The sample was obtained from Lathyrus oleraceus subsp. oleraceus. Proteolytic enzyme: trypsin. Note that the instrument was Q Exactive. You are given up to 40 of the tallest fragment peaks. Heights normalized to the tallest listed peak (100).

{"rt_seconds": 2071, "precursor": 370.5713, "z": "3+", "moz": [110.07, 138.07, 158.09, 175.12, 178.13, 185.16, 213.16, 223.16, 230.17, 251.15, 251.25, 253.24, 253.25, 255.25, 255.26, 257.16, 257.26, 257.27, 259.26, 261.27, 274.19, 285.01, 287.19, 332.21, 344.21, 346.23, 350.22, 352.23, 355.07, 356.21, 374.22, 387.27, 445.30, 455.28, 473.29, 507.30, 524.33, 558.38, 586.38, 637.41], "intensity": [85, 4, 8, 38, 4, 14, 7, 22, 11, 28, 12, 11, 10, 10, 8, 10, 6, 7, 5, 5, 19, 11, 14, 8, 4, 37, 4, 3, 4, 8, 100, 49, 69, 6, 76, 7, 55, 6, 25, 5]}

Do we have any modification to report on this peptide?
Yes: a TMT 6/10/11-plex tag on the N-terminus.

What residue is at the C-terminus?
Arginine [R].

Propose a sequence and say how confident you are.
[TMT6plex]-GSVIHLVR
P(correct): 99%

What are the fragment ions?
175.12 (y1), 274.19 (y2), 387.27 (y3), 524.33 (y4), 637.41 (y5), 287.19 (b1), 374.22 (b2), 473.29 (b3), 586.38 (b4), 158.09 (y1-17), 257.16 (y2-17), 507.30 (y4-17), 356.21 (b2-18), 455.28 (b3-18), 346.23 (a2), 445.30 (a3), 558.38 (a4), 185.16 (internal VI-28), 213.16 (internal VI), 223.16 (internal IH-28), 251.15 (internal IH), 350.22 (internal VIH), 110.07 (immonium H), 230.17 (tag ion)

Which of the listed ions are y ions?
y1, y2, y3, y4 and y5.